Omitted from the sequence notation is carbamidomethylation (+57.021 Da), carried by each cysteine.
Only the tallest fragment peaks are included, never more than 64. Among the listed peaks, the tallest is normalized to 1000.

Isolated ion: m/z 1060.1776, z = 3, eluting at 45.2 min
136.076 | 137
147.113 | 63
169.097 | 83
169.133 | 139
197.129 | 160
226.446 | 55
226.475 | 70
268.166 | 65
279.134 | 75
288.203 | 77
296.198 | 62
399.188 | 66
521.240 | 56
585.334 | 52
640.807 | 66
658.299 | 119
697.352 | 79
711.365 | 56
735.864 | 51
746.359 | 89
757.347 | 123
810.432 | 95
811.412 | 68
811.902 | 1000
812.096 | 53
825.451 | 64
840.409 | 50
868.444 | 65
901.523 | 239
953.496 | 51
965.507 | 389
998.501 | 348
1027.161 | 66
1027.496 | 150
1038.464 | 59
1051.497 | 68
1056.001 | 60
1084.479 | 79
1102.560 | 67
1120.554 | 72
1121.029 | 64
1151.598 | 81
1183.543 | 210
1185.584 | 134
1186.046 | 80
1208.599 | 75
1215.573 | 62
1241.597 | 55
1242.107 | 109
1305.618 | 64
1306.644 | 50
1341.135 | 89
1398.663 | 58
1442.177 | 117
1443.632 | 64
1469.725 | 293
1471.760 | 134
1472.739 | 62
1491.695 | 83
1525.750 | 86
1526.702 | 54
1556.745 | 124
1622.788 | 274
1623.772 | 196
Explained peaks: {"imm(Y)": 136.076, "internal AP": 169.097, "a2": 169.133, "b2": 197.129, "y2": 288.203, "b3": 296.198, "internal PVSD": 399.188, "internal PPYY": 521.240, "y5": 585.334, "internal PPYYH": 658.299, "b7": 697.352, "b8": 810.432, "y14(2+)": 811.902, "y8": 868.444, "y9": 965.507, "y17(2+)": 998.501, "y27(3+)": 1027.161, "y27(3+) iso1": 1027.496, "b10-NH3": 1051.497, "y18(2+)": 1056.001, "y10": 1102.560, "b11": 1183.543, "y21(2+)": 1241.597, "y21(2+) iso1": 1242.107, "y22(2+)": 1305.618, "y23(2+)": 1341.135, "y24(2+)": 1398.663, "y25(2+)": 1442.177, "y26(2+)": 1491.695, "y13": 1525.750, "b14": 1556.745, "y14": 1622.788}
Match: VPVSDAQLEEDPYLPPYYHPGPEAPEIR (prob. 0.90)
Mods: none
Mass error: -5.8 ppm
Cleavages seen: 17 of 27
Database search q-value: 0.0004
Order taken from the database: P12-L14, P16-Y18, G21-E23, A24-E26, I27-R28

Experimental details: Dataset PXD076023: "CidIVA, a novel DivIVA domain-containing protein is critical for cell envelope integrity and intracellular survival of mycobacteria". Sample conditions: organism: Mycobacterium smegmatis; material: cell lysate immunoprecipitate; treatment: anti-FLAG pull-down; time: 12 h growth. Proteins were digested with trypsin. Which instrument and fragmentation? orbitrap and HCD.